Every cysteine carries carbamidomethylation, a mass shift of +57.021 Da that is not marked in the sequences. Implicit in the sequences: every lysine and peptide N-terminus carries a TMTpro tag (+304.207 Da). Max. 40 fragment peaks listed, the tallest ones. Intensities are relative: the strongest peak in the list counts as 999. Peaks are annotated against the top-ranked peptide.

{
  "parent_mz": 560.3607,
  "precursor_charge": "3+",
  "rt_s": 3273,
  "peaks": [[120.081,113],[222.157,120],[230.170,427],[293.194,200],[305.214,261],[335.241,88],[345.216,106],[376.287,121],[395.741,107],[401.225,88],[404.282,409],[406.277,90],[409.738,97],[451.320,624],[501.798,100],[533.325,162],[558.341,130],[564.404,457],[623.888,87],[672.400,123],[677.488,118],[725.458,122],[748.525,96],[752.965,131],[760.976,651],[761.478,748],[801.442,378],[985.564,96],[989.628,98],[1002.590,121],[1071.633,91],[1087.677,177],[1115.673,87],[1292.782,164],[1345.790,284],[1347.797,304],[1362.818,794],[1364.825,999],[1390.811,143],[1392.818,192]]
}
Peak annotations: 305.21 [tag ion], 345.22 [b3^2], 376.29 [a1], 401.23 [b4-17^2], 404.28 [b1], 409.74 [b4^2], 451.32 [y1], 501.80 [b6^2], 533.33 [b2], 558.34 [b7^2], 564.40 [y2], 672.40 [b3-17], 677.49 [y3], 748.53 [y4], 801.44 [b4-17], 985.56 [b6-17], 1002.59 [b6], 1087.68 [a7], 1115.67 [b7]
Call: VEREIAILK [99%]
Chemical formula: C64[13C]14H137N15[15N]4O20
Theoretical neutral mass: 1678.0638 Da
Intensity explained: 39%
Backbone bonds with an ion: 8 of 8
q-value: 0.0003
Stretches of unproven order: none

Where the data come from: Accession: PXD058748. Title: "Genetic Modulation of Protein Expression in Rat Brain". The sample derives from Rattus norvegicus. Conditions of this sample: material: whole brain. The sample was digested using trypsin. Mass spectrometer Orbitrap Fusion, fragmentation HCD.